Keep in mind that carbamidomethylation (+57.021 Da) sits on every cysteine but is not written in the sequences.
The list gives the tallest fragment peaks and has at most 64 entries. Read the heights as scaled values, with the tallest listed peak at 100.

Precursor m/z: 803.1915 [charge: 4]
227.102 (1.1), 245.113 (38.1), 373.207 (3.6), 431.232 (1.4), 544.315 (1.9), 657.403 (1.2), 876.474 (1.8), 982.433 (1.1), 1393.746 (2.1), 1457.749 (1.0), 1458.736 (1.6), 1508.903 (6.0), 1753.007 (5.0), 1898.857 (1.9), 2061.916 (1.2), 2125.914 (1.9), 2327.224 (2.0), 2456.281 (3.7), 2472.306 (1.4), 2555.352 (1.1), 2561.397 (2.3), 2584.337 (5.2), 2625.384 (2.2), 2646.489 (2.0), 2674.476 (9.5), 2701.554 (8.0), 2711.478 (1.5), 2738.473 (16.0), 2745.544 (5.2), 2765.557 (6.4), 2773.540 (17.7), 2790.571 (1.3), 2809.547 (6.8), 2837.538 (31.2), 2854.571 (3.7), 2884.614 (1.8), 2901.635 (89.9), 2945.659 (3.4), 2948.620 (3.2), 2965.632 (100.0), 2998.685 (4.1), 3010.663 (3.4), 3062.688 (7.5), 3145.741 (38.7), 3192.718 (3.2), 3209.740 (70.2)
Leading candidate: AEM[Oxidation]RNSILAQVLDQSARARLSNLALVKPE
Confidence: 90%
PTMs: oxidation on M3
Calculated monoisotopic mass: 3208.7350 Da
Species: Homo sapiens
Neutral mass: 3208.737 Da
Residues whose order the peaks leave open: A1-D13, Q14-S21, N22-A24
Assignments:
ion	m/z
y2-H2O+	227.102
y2+	245.113
y3+	373.207
b13-CH4SO+	1393.746
b13+	1457.749
y16+	1753.007
b21+	2327.224
b24-CH4SO+	2561.397
b24+	2625.384
b25-CH4SO+	2674.476
b25+	2738.473
b26-CH4SO+	2773.540
a26+	2809.547
b26+	2837.538
b27-CH4SO+	2901.635
y27-CH4SO+	2945.659
b27-NH3+	2948.620
b27+	2965.632
b28-CH4SO+	2998.685
b28+	3062.688
p+	3209.740

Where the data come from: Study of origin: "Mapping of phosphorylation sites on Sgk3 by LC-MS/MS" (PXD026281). Organism: Homo sapiens. Sample details: strain: HEK 293T cells (expression host); material: purified recombinant Sgk3 protein; extract: GluC digest. The digestion used Glu-C. The spectra were recorded on Q Exactive. Fragments with a clear isotope pattern were recalculated as singly charged ions.